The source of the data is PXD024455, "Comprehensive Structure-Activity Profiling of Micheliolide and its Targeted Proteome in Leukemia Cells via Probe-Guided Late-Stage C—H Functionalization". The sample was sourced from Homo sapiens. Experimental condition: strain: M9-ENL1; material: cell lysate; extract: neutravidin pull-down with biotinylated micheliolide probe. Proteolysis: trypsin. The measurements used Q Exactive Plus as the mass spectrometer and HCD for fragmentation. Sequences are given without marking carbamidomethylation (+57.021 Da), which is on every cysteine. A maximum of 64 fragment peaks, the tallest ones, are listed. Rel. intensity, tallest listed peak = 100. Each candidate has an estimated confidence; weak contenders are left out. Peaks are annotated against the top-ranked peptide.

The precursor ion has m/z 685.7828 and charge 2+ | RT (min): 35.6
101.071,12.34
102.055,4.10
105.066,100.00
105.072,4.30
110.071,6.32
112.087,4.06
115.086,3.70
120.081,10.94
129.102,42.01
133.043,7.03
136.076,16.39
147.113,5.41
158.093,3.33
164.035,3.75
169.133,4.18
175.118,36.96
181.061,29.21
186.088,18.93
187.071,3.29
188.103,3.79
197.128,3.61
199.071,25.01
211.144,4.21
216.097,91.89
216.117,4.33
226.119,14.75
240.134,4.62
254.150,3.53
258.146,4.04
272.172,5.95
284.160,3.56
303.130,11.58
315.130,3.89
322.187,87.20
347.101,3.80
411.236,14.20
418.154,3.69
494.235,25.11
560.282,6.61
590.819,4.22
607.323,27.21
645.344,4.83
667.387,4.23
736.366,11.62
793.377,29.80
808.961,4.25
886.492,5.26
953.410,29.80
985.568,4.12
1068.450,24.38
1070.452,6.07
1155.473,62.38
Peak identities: 175.118 y(1) +R | 322.187 y(2) +F | 494.235 y(4) +GD | 607.323 y(5) +L | 736.366 y(6) +E | 793.377 y(7) +G | 953.410 y(8) +C | 1068.450 y(9) +D | 1155.473 y(10) +S | 216.097 b(2) +SQ | 303.130 b(3) +S | 418.154 b(4) +D | 158.093 y(1)-NH3 | 199.071 b(2)-NH3 | 188.103 a(2) | 187.071 GE internal | 347.101 CGE internal | 101.071 immonium Q | 102.055 immonium E | 112.087 immonium R-NH3 | 120.081 immonium F | 133.043 immonium C(cam)
Peptide call: SQSDCGELGDFR, near certain
Modifications: only the fixed ones | Chemical formula: C54H83N17O23S | Matched intensity: 60% | Bond coverage: 9 of 11 | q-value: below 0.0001 | Protein match: CapZ-interacting protein (RCSD1, Q6JBY9) | Precursor neutral mass: 1369.551 Da